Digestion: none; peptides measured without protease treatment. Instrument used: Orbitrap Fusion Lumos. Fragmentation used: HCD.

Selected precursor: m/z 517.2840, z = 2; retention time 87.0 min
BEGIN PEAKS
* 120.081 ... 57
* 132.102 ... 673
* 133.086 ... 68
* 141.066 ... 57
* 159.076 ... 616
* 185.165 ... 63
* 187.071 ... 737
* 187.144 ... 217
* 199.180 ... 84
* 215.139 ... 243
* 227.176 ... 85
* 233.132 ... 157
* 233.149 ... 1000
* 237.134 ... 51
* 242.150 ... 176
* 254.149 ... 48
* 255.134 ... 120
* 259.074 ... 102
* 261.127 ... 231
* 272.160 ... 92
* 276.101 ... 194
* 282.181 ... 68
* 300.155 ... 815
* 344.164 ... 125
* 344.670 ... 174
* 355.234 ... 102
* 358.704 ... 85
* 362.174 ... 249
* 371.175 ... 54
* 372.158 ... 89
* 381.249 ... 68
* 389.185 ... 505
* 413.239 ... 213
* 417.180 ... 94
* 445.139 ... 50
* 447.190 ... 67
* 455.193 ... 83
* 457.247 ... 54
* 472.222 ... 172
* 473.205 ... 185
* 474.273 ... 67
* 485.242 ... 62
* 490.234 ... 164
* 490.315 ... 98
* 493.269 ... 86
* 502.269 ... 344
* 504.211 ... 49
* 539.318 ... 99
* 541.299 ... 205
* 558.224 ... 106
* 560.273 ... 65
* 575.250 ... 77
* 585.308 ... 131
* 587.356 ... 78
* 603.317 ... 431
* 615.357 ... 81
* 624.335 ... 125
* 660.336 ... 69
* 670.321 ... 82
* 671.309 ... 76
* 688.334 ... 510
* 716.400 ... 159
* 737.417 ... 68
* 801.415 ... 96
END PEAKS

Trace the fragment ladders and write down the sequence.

Neutral precursor mass: 1032.553 Da, from m/z 517.2840 at charge 2+.

From a start of water plus a proton (19.018), the y ions read from the C-terminal end:
y1 132.102: +113.084 = L/I
y2 233.149: +101.047 = T
y4 493.269: +260.120 = a gap that could be L/I + M(+15.99), or P + Y
Beyond the last y ion, up to the whole peptide (MH+): 540.29 = residues left unassigned

With a proton (1.007) as the starting point, the b ladder from the N-terminus reads:
b 187.071: +186.064 = a gap that could be W, or A + D, or E + G
b 300.155: +113.084 = L/I
b 413.239: +113.084 = L/I
b 541.299: +128.060 = Q
b 688.334: +147.035 = M(+15.99)
b 801.415: +113.081 = L/I
Step from the final b ion to the whole peptide (MH+ - H2O): 214.14 = a gap that could be L/I + T

Combined: [186.064 Da]LLQM(ox)LTL. These steps give only the mass of each gap. Each L may be isoleucine.

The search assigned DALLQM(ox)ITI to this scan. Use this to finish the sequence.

The gap of 186.064 is DA, calculated 186.064.
The peptide's calculated mass is 1032.553 Da.

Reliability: very strong, 99%
Labelled peaks:
y1	132.102
a2	159.076
b2	187.071
internal LL-CO	199.180
y2-H2O	215.139
internal LL	227.176
internal M(ox)I-CO	233.132
y2	233.149
internal LQ	242.150
internal M(ox)I	261.127
a3	272.160
internal QM(ox)	276.101
b3	300.155
internal M(ox)IT-H2O	344.164
internal LLQ	355.234
internal M(ox)IT	362.174
internal LQM(ox)	389.185
b4	413.239
internal QM(ox)IT	490.234
y4	493.269
internal LLQM(ox)	502.269
b5	541.299
y5-H2O	603.317
b6-CH4SO	624.335
a6	660.336
b6-H2O	670.321
b6-NH3	671.309
b6	688.334
y6-H2O	716.400
b7-CH4SO	737.417
b7	801.415